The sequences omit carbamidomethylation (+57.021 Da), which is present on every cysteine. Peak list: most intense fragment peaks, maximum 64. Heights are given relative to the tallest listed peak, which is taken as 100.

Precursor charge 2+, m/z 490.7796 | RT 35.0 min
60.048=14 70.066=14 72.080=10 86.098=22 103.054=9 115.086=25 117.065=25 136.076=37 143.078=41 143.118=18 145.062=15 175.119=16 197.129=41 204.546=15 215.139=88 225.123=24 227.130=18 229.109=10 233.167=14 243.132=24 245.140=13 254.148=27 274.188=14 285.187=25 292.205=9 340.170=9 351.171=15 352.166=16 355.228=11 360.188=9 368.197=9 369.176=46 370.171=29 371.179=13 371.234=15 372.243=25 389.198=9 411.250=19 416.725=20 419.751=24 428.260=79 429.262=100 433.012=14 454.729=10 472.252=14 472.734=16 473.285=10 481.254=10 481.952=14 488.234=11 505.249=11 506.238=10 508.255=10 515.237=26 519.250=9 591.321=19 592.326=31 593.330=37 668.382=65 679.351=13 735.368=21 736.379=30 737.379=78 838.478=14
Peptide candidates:
#1 AAGISGLHVR (90%)
Molecular formula: C42H73N15O12; Matched intensity: 14%; Backbone bonds with an ion: 5 of 9; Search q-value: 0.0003; Source protein: Small ribosomal subunit protein uS11 (rps11P, I3R8A7); Residues: 69-78; Observed mass: 979.545 Da; Order not fixed by the main ion series: G3-I4, S5-L7
Identified fragments: y1 +R = 175.119 | y2 +V = 274.188 | y3 +H = 411.250 | y6 +SGL = 668.382 | y8 +GI = 838.478 | y8^2 = 419.751 | a2 = 115.086 | imm. V = 72.080 | imm. L/I = 86.098

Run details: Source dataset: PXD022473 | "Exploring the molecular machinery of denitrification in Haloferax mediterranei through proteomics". Organism of origin: Haloferax mediterranei ATCC 33500. Recorded for this sample: strain: R-4 (ATCC 33500); material: membrane fraction (detergent micelles); genotype: wild type; treatment: anaerobic with 50 mM nitrate (denitrifying); time: 6 days anaerobic incubation; medium: 20% salt water with 0.5% yeast extract; extract: Triton X-100 solubilised membrane proteins; method: reversed-phase peptide LC, positive ESI QTOF, Auto MS/MS. Digestion protease: trypsin. The technique used to fragment the peptides was CID.